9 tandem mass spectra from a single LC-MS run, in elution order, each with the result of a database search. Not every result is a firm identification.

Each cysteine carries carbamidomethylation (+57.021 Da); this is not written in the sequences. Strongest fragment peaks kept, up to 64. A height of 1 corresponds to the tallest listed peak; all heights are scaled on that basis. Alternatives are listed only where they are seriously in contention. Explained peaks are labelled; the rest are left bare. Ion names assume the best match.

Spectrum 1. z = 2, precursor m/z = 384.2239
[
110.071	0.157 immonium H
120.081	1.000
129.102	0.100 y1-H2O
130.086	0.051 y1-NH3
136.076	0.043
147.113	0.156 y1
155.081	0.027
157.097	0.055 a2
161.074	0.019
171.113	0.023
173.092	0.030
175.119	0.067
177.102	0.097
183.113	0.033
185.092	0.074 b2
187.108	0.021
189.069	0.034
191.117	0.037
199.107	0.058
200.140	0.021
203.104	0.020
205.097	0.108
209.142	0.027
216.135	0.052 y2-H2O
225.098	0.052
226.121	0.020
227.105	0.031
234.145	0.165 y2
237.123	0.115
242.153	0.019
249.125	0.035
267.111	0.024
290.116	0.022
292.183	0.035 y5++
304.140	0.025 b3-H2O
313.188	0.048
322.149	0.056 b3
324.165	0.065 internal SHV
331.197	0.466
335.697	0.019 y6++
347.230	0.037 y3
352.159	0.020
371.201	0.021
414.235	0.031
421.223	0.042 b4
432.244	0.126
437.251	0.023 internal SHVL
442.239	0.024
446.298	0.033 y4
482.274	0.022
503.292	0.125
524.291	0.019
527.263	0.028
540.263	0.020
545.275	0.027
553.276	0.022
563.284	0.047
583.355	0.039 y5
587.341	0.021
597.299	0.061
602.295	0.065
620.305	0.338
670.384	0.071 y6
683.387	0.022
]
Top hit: PSHVLSK [firm]
Mods: none
Monoisotopic mass: 766.4337 Da

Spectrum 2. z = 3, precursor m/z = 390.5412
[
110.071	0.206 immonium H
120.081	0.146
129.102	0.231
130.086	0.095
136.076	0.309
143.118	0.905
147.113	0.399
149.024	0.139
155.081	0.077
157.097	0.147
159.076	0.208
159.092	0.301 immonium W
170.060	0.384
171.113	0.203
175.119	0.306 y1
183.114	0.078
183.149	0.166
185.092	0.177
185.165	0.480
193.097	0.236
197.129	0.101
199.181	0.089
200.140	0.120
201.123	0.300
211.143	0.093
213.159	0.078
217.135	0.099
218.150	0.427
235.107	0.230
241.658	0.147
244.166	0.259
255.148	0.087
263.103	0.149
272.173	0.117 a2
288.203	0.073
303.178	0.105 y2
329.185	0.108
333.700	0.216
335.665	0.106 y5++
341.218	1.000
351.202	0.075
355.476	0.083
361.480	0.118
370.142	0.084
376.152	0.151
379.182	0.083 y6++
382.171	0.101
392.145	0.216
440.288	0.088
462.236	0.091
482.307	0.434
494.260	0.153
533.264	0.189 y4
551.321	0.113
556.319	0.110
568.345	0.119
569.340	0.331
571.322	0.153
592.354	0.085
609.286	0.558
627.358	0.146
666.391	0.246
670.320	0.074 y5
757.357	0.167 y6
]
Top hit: WLLSHTEQR [fair]

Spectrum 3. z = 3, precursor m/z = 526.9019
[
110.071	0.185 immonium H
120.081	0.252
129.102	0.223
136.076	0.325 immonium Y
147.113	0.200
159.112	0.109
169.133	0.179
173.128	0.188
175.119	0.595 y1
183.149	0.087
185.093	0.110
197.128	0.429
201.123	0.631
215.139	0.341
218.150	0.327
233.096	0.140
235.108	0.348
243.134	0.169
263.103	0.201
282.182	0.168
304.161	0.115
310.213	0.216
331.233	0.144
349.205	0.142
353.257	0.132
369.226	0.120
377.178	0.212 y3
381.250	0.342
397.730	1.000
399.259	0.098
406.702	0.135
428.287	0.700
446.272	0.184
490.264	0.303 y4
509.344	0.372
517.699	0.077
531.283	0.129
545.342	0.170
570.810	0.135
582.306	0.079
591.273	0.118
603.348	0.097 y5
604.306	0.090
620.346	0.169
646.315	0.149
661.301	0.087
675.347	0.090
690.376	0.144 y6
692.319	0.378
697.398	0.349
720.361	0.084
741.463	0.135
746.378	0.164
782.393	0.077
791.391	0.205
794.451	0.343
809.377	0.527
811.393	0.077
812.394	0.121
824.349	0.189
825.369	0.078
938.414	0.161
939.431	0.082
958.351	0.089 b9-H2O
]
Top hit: N(+0.98)GQHYCGASLISDR [fair]

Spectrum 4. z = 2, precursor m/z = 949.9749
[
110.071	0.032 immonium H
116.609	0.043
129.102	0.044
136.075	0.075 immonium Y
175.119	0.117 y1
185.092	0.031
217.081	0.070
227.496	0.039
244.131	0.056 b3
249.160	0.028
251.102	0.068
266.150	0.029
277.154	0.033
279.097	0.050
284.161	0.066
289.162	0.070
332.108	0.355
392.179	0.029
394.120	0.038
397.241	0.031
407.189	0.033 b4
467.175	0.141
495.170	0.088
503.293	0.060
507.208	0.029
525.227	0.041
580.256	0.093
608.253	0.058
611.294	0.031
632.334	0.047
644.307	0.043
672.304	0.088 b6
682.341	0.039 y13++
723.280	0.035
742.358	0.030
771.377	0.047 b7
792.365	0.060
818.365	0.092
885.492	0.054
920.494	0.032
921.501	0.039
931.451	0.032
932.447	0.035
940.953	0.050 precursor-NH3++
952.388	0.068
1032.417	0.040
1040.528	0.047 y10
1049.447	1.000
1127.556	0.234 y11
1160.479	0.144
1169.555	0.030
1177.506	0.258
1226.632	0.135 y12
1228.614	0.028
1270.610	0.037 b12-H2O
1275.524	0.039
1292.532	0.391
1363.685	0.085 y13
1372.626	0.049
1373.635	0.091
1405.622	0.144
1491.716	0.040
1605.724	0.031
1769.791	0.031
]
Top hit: SGVYQHVSGEIMGGHAIR selected as M+1 [good]
Mods: none
Monoisotopic mass: 1896.9265 Da

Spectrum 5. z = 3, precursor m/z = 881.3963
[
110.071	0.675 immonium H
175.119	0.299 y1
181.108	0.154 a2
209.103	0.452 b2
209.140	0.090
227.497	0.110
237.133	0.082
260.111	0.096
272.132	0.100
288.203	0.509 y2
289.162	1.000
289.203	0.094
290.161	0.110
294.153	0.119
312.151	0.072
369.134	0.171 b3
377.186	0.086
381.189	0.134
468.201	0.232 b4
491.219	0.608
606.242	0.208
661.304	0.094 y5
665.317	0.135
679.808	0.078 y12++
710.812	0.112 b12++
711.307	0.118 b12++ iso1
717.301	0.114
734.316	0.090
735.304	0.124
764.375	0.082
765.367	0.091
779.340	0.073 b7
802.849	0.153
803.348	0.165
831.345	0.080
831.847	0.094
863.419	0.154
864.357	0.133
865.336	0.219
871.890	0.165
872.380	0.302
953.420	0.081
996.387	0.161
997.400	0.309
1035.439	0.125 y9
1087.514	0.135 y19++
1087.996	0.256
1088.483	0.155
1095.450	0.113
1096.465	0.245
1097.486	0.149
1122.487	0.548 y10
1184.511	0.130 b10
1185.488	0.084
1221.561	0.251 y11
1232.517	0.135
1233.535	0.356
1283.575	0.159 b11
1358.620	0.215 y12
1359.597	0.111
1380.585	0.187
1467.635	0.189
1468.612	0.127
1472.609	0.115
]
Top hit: HACVPVDFEEVHVSSTADEEDIR selected as M+1 [firm]
Mods: only the fixed ones
Monoisotopic mass: 2640.1762 Da

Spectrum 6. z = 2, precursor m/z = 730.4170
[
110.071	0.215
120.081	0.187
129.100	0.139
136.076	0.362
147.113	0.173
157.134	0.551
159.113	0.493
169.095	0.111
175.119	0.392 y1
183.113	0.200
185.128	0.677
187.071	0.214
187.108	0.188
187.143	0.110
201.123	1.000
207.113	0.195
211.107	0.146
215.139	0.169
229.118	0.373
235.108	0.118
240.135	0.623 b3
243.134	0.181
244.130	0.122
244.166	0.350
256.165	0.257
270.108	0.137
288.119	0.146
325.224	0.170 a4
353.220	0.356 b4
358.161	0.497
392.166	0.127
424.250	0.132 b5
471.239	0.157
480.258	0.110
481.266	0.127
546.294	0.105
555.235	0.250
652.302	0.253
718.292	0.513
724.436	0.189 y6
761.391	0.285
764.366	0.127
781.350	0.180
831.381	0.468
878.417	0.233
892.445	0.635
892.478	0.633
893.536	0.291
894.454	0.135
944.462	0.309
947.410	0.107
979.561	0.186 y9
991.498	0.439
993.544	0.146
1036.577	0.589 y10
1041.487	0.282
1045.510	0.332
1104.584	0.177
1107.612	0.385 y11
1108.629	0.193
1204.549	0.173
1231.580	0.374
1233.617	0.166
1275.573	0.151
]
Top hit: (+26.02)-GGVIAGSPAPPELIR [speculative]

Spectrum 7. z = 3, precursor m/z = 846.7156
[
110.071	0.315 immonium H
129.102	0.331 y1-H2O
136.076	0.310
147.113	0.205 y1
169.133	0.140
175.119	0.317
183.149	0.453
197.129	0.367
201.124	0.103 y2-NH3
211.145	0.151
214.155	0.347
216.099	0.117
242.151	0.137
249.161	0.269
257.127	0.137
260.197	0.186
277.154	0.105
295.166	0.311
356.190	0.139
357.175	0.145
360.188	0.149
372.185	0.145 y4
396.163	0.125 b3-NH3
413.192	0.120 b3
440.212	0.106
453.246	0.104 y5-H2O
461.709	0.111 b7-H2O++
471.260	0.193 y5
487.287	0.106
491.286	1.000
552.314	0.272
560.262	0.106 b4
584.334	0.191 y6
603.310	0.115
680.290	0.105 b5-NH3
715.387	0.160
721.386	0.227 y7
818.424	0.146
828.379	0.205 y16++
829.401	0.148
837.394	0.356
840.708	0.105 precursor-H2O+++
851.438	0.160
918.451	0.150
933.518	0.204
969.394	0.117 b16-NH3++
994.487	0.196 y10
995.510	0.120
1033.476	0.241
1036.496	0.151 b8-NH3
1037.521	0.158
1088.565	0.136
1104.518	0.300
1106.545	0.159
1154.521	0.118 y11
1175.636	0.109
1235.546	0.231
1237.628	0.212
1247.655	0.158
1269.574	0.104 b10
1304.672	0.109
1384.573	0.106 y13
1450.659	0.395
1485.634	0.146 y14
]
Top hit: QFHFHWGITDDCGSEHLVD(-18.01)GAK [good]
Mods: dehydration on D19
Monoisotopic mass: 2537.1182 Da

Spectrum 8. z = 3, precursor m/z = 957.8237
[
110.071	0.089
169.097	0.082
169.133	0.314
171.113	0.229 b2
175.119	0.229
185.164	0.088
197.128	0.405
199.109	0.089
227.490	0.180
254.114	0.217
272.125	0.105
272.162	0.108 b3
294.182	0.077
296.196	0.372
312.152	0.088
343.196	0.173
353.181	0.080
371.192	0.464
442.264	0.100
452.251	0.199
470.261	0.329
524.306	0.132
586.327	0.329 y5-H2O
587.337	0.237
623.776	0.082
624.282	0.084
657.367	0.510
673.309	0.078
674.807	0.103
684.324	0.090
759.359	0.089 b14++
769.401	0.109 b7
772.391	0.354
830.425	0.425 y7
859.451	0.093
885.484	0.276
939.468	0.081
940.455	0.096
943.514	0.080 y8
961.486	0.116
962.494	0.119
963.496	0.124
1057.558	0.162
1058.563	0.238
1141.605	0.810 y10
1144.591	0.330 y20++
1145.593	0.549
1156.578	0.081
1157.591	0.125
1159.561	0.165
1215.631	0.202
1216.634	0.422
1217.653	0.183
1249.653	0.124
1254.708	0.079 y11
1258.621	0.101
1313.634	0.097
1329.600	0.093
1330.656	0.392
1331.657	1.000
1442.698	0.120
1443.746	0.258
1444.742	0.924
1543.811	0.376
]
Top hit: VATPVDWKN(+0.98)GDSVM(+15.99)VLPTIPEEEAKK selected as M+1 [good]
Mods: deamidation on N9 and oxidation on M14
Monoisotopic mass: 2869.4419 Da

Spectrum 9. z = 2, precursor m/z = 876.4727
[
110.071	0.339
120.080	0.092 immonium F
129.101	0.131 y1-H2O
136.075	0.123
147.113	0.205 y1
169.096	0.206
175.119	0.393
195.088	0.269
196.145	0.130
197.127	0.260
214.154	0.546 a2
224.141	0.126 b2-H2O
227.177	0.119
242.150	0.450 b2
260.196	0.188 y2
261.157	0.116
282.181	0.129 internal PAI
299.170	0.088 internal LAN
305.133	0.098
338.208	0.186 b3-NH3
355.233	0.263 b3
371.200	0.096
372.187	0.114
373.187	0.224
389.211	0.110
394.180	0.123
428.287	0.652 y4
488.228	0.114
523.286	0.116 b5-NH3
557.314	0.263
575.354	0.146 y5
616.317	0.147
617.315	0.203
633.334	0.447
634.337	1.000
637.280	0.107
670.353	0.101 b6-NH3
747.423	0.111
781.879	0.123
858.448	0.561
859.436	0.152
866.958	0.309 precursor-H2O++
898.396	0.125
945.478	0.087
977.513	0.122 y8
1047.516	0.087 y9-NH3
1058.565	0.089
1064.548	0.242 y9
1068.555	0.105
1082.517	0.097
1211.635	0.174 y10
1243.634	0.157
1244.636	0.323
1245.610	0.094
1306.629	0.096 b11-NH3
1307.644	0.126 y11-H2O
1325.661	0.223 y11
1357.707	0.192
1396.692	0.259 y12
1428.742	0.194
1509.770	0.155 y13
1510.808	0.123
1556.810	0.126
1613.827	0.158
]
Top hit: QLLANFSCNKFPAIK selected as M+1 [firm]
Mods: only the fixed ones
Monoisotopic mass: 1749.9236 Da

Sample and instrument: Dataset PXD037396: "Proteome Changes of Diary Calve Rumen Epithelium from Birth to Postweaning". Derived from Bos taurus. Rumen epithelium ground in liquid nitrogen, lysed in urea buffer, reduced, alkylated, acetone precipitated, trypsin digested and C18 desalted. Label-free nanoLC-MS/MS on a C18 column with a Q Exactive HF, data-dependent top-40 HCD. Proteolytic enzyme: trypsin. Spectra from Q Exactive HF, fragmentation method HCD.